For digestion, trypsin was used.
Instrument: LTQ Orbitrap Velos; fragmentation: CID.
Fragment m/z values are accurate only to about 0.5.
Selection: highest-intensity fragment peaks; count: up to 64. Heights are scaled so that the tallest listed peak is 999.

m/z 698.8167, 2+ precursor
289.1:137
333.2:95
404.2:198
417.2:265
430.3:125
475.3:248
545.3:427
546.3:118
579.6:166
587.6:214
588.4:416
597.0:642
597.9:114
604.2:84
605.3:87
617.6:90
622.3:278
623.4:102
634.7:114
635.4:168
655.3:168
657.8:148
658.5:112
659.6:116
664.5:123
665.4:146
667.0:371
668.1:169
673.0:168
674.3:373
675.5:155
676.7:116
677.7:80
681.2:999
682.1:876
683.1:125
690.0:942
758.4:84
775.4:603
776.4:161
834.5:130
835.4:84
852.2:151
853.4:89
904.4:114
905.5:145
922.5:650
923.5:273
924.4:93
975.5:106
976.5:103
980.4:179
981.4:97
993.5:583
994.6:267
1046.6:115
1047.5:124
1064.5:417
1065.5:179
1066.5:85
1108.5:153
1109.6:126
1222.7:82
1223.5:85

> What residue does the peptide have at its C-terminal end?
Arginine (R).

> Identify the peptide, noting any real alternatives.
{"GFQAAM(ox)TEQQNR": 0.99}

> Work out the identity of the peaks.
289.1 -> y2 | 333.2 -> b3 | 404.2 -> b4 | 417.2 -> y3 | 475.3 -> b5 | 545.3 -> y4 | 546.3 -> y4 M+1 | 597.0 -> y10 2+ | 604.2 -> b6-H2O | 605.3 -> b6-NH3 | 622.3 -> b6 | 623.4 -> b6 M+1 | 674.3 -> y5 | 675.5 -> y5 M+1 | 690.0 -> prec-H2O 2+ | 775.4 -> y6 | 776.4 -> y6 M+1 | 852.2 -> b8 | 904.4 -> y7-H2O | 922.5 -> y7 | 923.5 -> y7 M+1 | 980.4 -> b9 | 981.4 -> b9 M+1 | 993.5 -> y8 | 994.6 -> y8 M+1 | 1064.5 -> y9 | 1065.5 -> y9 M+1 | 1108.5 -> b10 | 1109.6 -> b10 M+1 | 1222.7 -> b11

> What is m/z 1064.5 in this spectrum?
The m/z 1064.5 peak is y9, meaning the last 9 residues (AAMTEQQNR), charge 1+.

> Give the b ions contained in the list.
b3, b4, b5, b6, b8, b9, b10 and b11.

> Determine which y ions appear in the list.
y2, y3, y4, y5, y6, y7, y8, y9 and y10.